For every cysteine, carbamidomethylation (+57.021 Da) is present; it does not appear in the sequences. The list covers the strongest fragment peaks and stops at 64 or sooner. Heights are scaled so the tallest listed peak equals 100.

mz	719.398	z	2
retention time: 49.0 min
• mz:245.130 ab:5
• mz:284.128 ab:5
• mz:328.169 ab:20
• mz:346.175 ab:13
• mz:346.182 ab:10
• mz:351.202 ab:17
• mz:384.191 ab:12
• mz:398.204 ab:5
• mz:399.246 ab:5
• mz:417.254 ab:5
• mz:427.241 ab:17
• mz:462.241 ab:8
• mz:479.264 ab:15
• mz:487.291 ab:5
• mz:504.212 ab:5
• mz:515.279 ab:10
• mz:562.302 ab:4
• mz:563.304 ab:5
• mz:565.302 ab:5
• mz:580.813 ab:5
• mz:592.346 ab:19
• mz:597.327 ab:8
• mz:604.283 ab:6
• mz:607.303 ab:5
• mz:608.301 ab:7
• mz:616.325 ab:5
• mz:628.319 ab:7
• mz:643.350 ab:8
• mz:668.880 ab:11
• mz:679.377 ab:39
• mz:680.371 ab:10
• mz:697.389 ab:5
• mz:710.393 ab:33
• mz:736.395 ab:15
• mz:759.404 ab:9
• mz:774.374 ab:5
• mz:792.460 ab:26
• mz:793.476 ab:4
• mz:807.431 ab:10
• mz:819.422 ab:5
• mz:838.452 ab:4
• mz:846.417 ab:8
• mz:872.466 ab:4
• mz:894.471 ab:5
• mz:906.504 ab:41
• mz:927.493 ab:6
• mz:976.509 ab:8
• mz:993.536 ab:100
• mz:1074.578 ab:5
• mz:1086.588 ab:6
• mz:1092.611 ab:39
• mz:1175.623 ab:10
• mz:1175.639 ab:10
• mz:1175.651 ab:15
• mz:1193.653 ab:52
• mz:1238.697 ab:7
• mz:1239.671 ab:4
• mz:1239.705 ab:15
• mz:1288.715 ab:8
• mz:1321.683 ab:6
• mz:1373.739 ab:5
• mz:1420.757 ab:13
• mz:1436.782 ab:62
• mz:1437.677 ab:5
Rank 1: MLTVSNLSLQFGK, probability 99%
Intensity explained: 56%; Bonds covered: 9 of 12; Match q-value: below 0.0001; From protein: Probable ATP-binding protein YbiT (D1631_01175, A0A3M7LGC0); Species: Chryseobacterium nematophagum; Measured neutral mass: 1436.781 Da; Order taken from the database: M1-L2, F11-K13
Interpreted peaks: b2 (245.130); b3-H2O (328.169); b3 (346.182); y3 (351.202); b4-H2O (427.241); y4 (479.264); y5 (592.346); y11^2 (597.327); y6 (679.377); precursor-H2O^2 (710.393); b7 (759.404); y7 (792.460); y8 (906.504); y9-NH3 (976.509); y9 (993.536); y10 (1092.611); y11-H2O (1175.639); y11 (1193.653); y12-H2O (1288.715)

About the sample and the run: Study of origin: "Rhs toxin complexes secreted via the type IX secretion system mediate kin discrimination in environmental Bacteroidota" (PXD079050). The sample was prepared from Chryseobacterium nematophagum. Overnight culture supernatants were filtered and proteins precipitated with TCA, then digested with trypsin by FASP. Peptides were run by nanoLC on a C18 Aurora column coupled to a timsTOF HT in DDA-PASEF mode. Experimental condition: material: culture supernatant (secreted proteins); time: overnight culture; extract: TCA precipitation. The enzyme used for digestion was trypsin. Acquired on timsTOF HT.